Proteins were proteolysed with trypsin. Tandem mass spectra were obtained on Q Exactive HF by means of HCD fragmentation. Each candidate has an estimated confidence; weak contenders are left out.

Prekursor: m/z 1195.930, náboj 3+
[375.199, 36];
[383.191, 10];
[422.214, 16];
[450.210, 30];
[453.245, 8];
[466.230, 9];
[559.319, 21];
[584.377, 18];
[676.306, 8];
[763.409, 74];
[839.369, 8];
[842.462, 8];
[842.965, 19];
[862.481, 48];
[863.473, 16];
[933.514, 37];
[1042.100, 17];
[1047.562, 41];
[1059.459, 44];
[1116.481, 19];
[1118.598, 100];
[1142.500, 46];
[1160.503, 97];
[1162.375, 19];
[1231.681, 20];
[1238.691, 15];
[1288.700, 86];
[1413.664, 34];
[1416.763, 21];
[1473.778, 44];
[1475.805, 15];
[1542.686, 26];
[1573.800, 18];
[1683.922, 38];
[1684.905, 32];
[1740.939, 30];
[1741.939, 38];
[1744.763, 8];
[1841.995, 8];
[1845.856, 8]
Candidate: TPGH(cam)PEYGYTPGVETTTGPLGQGIANAVGFAIAER, 50%; or (cam)-TPGHPEYGYTPGVETTTGPLGQGIANAVGFAIAER, 15%
Peak identities (best match): 375.199 = y3, 383.191 = PGVE internal, 422.214 = a4, 450.210 = b4, 453.245 = PLGQG internal, 559.319 = y5, 676.306 = b6, 763.409 = y7, 839.369 = b7, 842.462 = y17^2+, 862.481 = y8, 933.514 = y9, 1047.562 = y10, 1059.459 = b9, 1118.598 = y11, 1142.500 = b10-18, 1160.503 = b10, 1231.681 = y12, 1288.700 = y13, 1416.763 = y14, 1473.778 = y15, 1542.686 = b14, 1683.922 = y17, 1740.939 = y18, 1741.939 = y18 iso1, 1841.995 = y19